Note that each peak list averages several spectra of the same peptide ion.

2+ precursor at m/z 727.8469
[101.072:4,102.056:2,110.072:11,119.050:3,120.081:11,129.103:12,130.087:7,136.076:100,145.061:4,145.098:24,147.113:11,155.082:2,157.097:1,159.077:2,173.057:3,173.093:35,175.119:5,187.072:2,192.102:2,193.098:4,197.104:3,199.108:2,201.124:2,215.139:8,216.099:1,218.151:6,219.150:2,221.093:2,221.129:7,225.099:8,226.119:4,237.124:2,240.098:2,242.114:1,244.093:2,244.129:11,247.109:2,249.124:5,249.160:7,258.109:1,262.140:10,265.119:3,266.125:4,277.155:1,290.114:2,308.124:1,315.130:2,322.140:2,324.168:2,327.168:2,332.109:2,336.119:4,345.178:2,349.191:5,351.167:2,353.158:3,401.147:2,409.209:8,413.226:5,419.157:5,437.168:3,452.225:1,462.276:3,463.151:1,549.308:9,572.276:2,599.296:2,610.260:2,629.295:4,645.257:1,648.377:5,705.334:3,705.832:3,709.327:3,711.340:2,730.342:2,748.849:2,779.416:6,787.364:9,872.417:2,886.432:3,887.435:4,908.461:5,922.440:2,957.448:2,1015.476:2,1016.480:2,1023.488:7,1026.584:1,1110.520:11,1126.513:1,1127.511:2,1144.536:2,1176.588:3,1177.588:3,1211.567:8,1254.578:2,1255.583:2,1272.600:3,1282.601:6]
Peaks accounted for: 147.113 y1, 218.151 y2, 349.191 y3, 462.276 y4, 549.308 y5, 648.377 y6, 779.416 y7, 908.461 y8, 1023.488 y9, 1110.520 y10, 1211.567 y11, 1282.601 y12, 173.093 b2, 244.129 b3, 345.178 b4, 129.103 y1-H2O, 130.087 y1-NH3, 201.124 y2-NH3, 155.082 b2-H2O, 226.119 b3-H2O, 327.168 b4-H2O, 145.098 a2, 332.109 int(SDE), 463.151 int(SDEM), 102.056 imm(E), 219.150 y2 iso1
Matches:
#1 TAATSDEMVSLMAK | 99%
Formula: C59H103N15O23S2 | Matched intensity: 36%

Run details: Species: Escherichia coli. The method of fragmentation was HCD.